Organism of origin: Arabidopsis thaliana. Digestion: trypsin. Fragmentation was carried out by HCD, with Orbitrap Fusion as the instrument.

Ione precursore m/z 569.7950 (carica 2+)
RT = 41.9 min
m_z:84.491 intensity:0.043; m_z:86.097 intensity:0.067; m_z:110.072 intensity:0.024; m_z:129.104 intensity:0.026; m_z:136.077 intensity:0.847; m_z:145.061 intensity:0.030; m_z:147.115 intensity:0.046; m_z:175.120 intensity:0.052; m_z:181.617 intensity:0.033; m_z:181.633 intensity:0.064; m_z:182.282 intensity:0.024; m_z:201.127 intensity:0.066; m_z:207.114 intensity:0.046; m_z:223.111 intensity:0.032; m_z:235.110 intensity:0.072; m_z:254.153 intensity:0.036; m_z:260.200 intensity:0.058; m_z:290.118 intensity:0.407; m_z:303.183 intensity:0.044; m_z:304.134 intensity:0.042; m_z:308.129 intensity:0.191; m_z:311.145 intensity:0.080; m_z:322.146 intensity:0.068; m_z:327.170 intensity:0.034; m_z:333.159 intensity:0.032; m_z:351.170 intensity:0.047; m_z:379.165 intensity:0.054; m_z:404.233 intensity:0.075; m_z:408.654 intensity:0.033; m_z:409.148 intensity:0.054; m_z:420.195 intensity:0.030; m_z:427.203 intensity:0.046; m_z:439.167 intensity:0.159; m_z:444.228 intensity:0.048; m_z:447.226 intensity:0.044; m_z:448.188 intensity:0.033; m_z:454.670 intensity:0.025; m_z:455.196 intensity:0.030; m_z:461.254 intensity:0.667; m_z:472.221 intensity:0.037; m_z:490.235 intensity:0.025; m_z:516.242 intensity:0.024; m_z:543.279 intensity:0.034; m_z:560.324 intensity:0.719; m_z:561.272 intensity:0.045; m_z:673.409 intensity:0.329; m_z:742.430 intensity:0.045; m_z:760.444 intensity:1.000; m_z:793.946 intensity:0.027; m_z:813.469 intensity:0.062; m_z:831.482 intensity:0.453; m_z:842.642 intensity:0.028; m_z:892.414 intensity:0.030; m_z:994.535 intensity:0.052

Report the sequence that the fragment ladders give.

The 2+ precursor at m/z 569.7950 corresponds to a neutral mass of 1137.575 Da.

From the C-terminus, the y series, with water plus one proton (19.018) as its origin:
y1 175.120: +156.102 = R
y2 303.183: +128.063 = Q
y3 404.233: +101.050 = T
y4 461.254: +57.021 = G
y5 560.324: +99.070 = V
y6 673.409: +113.085 = L/I
y7 760.444: +87.035 = S
y8 831.482: +71.038 = A
Remainder from the last y ion to MH+: 307.10 = residues not identified by this step

b series, N-terminal residue first, counted from a proton (1.007):
b2 145.061: +144.054 = a gap (could be G + S, in either order)
b3 308.129: +163.068 = Y
b4 379.165: +71.036 = A

Partial sequence: [gap 144.054]YASLVGTQR. L = Leu or Ile.

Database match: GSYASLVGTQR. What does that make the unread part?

The gap of 144.054 is GS, calculated 144.053.
Peptide mass: 1137.578 Da (calculated).

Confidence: 0.99
Peak annotations:
- imm L/I, 86.10
- imm Y, 136.08
- b2, 145.06
- y1, 175.12
- internal-SL, 201.13
- internal-YA-CO, 207.11
- internal-YA, 235.11
- b3-H2O, 290.12
- y2, 303.18
- internal-SYA-H2O, 304.13
- b3, 308.13
- internal-SYA, 322.15
- a4, 351.17
- b4, 379.17
- y3, 404.23
- y4-NH3, 444.23
- b5-H2O, 448.19
- y4, 461.25
- y5, 560.32
- b6-H2O, 561.27
- y6, 673.41
- y7-H2O, 742.43
- y7, 760.44
- y8-H2O, 813.47
- y8, 831.48